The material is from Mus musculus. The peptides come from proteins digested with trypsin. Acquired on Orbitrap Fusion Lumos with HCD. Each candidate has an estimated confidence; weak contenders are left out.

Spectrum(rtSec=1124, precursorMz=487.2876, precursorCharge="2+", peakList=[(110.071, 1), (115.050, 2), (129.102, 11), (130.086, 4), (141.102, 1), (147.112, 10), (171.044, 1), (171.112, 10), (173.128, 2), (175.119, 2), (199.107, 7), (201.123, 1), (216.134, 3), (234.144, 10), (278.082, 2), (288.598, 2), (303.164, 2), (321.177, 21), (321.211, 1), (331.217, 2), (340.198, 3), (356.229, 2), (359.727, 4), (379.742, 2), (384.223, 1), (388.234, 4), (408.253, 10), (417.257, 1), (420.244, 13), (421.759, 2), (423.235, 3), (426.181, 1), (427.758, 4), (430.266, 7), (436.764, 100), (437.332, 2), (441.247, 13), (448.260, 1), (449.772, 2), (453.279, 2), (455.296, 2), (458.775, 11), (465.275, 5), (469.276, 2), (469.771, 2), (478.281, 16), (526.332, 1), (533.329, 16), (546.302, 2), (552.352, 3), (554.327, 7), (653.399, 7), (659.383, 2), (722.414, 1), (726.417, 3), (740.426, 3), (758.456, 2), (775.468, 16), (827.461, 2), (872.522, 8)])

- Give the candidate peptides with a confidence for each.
  TPK[GG]IVSSK
Confidence: 99%

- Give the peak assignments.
  * 129.102 = y1-H2O
* 130.086 = y1-NH3
* 147.112 = y1
* 171.112 = a2
* 199.107 = b2
* 216.134 = y2-H2O
* 234.144 = y2
* 303.164 = y3-H2O
* 321.177 = y3
* 340.198 = int PK[GG]
* 356.229 = int K[GG]I
* 388.234 = y6++
* 420.244 = y4
* 423.235 = b3-H2O
* 427.758 = y7-H2O++
* 436.764 = y7++
* 441.247 = b3
* 453.279 = int PK[GG]I
* 455.296 = int K[GG]IV
* 478.281 = parent-H2O++
* 526.332 = a4
* 533.329 = y5
* 552.352 = int PK[GG]IV
* 554.327 = b4
* 653.399 = b5
* 722.414 = b6-H2O
* 726.417 = int PK[GG]IVSS
* 740.426 = b6
* 775.468 = y6
* 827.461 = b7
* 872.522 = y7

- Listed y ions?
  y1, y2, y3, y4, y5, y6 and y7.

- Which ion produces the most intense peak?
  The signal at m/z 436.764 corresponds to y7++, namely the last 7 residues (PKIVSSK), charge 2+.

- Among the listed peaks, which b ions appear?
  b2, b3, b4, b5, b6 and b7.